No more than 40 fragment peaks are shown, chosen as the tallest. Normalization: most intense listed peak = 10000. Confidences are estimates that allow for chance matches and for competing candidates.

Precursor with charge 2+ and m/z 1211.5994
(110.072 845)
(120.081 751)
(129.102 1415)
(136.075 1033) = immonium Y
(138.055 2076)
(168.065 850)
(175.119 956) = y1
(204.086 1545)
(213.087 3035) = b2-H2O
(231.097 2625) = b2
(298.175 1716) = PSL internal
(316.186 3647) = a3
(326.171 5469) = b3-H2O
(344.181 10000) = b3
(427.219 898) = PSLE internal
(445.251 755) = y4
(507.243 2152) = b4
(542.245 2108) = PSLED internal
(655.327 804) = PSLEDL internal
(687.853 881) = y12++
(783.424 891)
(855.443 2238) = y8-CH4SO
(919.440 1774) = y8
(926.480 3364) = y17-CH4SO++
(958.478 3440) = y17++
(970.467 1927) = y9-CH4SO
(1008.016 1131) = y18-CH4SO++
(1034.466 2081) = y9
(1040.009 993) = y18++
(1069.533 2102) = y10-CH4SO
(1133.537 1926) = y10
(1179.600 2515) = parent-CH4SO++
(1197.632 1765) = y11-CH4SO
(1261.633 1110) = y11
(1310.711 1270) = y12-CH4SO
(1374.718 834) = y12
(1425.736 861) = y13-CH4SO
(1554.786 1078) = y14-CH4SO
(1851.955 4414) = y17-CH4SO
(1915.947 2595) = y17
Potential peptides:
1. [Acetyl]-STLYPSLEDLKVDQAM[Oxidation]QAQAR | confident, 99%
PTMs: acetylation on the N-terminus and oxidation on M16
Chemical formula: C103H168N28O37S
Matched intensity: 90%
Backbone bonds with an ion: 10 of 20
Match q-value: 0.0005
Precursor neutral mass: 2421.184 Da

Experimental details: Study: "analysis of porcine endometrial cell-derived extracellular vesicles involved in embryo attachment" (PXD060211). Taxon: Sus scrofa domesticus. Conditions of this sample: strain: primary endometrial cells; material: extracellular vesicles from cell culture medium; medium: DMEM without fetal bovine serum. Digest: trypsin. These spectra were measured on Q Exactive.